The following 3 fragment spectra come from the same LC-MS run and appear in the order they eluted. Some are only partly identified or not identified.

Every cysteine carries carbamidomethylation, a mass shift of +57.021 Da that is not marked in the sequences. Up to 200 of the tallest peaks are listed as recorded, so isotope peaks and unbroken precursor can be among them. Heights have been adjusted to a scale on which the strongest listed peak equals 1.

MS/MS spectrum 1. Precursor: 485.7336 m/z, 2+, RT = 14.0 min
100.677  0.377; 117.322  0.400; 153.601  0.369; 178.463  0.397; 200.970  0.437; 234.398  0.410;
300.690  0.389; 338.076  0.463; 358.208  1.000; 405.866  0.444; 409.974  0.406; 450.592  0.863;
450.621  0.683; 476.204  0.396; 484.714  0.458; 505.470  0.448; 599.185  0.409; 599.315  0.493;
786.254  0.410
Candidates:
* QGSEPNPNK - 60%
Ion assignments: y3 (358.21)

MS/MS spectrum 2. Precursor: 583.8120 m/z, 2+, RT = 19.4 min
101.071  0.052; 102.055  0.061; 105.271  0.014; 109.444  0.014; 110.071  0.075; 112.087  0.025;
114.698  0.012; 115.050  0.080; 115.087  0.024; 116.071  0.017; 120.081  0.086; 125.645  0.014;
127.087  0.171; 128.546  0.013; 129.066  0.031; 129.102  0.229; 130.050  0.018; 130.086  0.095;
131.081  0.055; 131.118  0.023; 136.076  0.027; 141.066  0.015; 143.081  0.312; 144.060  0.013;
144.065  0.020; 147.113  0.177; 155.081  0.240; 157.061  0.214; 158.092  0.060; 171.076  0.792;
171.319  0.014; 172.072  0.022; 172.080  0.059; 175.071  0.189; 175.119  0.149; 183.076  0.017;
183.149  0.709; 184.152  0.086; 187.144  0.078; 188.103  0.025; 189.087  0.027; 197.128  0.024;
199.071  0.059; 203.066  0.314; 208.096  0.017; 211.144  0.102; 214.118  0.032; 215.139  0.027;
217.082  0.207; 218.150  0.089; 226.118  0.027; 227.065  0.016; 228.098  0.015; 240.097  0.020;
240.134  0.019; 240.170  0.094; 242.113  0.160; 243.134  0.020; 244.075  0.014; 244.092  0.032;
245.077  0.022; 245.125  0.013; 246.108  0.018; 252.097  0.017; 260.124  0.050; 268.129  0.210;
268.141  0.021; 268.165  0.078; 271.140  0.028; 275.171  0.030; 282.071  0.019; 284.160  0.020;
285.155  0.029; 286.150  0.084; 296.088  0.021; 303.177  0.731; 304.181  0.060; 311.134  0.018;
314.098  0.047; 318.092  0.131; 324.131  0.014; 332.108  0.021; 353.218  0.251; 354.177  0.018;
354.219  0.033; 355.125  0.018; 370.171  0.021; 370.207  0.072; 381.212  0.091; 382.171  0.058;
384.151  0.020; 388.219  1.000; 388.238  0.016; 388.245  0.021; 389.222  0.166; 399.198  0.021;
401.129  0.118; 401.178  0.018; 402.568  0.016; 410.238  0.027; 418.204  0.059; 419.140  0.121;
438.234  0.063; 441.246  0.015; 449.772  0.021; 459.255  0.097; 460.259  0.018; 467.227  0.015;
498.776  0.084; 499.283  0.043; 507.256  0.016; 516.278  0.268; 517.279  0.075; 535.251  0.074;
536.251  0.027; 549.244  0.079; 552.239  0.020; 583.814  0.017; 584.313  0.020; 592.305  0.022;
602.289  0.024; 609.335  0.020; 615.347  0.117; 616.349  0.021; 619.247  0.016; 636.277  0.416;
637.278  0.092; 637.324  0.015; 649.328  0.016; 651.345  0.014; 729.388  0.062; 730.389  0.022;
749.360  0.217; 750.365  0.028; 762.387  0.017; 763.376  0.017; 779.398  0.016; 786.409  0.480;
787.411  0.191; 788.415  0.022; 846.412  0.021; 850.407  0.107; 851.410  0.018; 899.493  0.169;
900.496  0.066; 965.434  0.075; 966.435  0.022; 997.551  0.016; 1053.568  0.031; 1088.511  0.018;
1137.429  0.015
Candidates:
* TSAKALYEQR - 98%
PTMs: none | From protein: Epidermal growth factor receptor kinase substrate 8 (EPS8, Q12929)
Ion assignments: imm Q (101.07) | imm E (102.06) | imm R-17 (112.09) | imm Y (136.08) | y1-17 (158.09) | b2-18 (171.08) | b2-18 isotope (172.08) | y1 (175.12) | b2 (189.09) | b3-18 (242.11) | b3 (260.12) | y2-17 (286.15) | y2 (303.18) | y2 isotope (304.18) | b4-18 (370.21) | b4 (388.22) | b4 isotope (389.22) | b5-18 (441.25) | b5 (459.26) | b5 isotope (460.26) | precursor^2+ (583.81) | precursor^2+ isotope (584.31) | y6 (779.40)

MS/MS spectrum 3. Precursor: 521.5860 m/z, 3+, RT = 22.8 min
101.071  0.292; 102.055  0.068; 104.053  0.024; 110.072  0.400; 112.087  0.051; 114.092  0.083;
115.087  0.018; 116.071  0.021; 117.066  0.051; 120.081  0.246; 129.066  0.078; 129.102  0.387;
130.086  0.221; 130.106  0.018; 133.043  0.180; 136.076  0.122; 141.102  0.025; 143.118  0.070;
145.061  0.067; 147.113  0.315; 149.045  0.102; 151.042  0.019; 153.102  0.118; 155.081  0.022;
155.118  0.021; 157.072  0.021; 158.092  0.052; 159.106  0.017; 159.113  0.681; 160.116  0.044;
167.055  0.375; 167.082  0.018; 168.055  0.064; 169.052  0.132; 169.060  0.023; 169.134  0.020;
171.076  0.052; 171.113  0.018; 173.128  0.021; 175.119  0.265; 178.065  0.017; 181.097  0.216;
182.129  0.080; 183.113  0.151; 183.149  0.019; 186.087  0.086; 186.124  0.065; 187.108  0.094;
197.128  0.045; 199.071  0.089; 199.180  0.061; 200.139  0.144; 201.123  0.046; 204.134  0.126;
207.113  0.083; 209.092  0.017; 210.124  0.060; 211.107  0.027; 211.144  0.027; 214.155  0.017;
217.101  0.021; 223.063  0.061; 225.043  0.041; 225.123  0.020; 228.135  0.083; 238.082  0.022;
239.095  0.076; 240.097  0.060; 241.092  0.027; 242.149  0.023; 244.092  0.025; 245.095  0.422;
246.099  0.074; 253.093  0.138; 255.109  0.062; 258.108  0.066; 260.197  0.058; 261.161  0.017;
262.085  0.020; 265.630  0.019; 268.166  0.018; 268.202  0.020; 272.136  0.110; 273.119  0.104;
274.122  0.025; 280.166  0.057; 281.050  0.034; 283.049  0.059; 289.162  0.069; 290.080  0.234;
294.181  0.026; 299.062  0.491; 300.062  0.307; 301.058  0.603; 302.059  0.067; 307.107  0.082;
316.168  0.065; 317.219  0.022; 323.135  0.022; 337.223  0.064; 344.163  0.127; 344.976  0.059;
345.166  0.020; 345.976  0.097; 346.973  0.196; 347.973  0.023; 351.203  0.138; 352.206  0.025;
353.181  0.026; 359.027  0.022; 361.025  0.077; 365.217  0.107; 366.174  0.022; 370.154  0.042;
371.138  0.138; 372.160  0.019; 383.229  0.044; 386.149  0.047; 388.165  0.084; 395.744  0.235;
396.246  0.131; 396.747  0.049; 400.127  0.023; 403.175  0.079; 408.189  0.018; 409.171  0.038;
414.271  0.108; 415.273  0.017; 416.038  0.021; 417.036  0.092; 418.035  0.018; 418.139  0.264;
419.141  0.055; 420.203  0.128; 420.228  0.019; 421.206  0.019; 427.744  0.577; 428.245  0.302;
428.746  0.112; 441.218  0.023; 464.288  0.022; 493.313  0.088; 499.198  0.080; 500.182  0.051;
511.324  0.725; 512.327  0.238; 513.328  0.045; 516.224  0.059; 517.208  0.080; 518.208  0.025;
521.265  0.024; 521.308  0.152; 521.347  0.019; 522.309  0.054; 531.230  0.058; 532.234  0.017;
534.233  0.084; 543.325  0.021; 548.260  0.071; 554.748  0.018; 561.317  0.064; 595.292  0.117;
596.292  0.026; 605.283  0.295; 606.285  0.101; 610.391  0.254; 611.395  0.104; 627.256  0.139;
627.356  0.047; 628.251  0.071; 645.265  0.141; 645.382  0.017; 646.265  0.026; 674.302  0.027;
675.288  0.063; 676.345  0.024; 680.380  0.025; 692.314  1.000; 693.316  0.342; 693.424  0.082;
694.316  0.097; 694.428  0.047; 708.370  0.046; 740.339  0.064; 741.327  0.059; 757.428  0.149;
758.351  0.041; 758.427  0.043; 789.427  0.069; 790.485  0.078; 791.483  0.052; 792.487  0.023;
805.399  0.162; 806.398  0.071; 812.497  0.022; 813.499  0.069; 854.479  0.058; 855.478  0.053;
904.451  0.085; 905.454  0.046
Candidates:
* QVCEQLISGQMNR - 99%
PTMs: only the fixed ones | From protein: Collagen alpha-1(XII) chain (COL12A1, Q99715)
Ion assignments: a1 (101.07) | imm E (102.06) | imm M (104.05) | imm R-17 (112.09) | imm C(cam) (133.04) | y1-17 (158.09) | y1 (175.12) | a2 (200.14) | b2-18 (210.12) | b2-17 (211.11) | b2 (228.14) | internal SGQ-18 (255.11) | y2-17 (272.14) | internal SGQ (273.12) | internal SGQ isotope (274.12) | y2 (289.16) | b3-18 (370.15) | b3-17 (371.14) | b3 (388.17) | internal CEQ-18 (400.13) | y3-17 (403.18) | internal CEQ (418.14) | internal CEQ isotope (419.14) | y3 (420.20) | y3 isotope (421.21) | b4-18 (499.20) | b4-17 (500.18) | b4 (517.21) | b4 isotope (518.21) | y4-17 (531.23) | y4-17 isotope (532.23) | y4 (548.26) | y5 (605.28) | y5 isotope (606.29) | b5-18 (627.26) | b5 (645.27) | b5 isotope (646.27) | y6-18 (674.30) | y6-17 (675.29) | y6 (692.31) | y6 isotope (693.32) | y6 2nd isotope (694.32) | b6-18 (740.34) | b6-17 (741.33) | b6 (758.35) | y7 (805.40) | y7 isotope (806.40)

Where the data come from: The sample is from Homo sapiens. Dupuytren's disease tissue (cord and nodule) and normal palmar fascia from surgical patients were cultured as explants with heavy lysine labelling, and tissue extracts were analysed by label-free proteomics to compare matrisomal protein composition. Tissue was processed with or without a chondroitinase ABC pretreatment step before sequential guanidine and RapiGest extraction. Sample conditions: material: Dupuytren's nodule explant tissue; clinical group: Dupuytren's disease. Proteins were proteolysed with trypsin. Instrument: Q Exactive.